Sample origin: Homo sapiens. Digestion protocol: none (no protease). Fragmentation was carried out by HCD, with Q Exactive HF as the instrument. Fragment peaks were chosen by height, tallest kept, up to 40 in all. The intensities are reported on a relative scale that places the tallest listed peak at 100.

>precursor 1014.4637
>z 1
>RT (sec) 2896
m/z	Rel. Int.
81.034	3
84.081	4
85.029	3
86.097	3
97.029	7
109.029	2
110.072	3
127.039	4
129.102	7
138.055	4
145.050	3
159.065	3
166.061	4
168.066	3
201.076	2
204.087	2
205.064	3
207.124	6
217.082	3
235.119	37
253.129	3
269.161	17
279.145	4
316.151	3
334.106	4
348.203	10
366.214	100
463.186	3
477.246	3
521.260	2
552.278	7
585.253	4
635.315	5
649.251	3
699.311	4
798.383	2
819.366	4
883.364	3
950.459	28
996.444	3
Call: SEVM(+15.99)GEPHL
How sure: very high, 99%
Modified residues: oxidation on M4
Calculated mass: 1013.4488 Da
Error: +7.5 ppm
Bonds covered: 6 of 8
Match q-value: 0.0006
Protein's organism: Homo sapiens
Observed mass: 1013.456 Da
Order not shown by the fragments: S1-E2, G5-E6
Peak assignments: y3+ at 366.214; int PH at 235.119; parent-CH4SO+ at 950.459; y2+ at 269.161; y3-H2O+ at 348.203; y5+ at 552.278; int PH-CO at 207.124; y6-CH4SO+ at 635.315; int M(+15.99)GE at 334.106; b8-CH4SO+ at 819.366; b6-CH4SO+ at 585.253; y6+ at 699.311; b8+ at 883.364; parent-H2O+ at 996.444; b6+ at 649.251; b3+ at 316.151; b2+ at 217.082; immonium L/I at 86.097; y4-H2O+ at 477.246; immonium H at 110.072; b4+ at 463.186; int M(+15.99)G at 205.064; y7+ at 798.383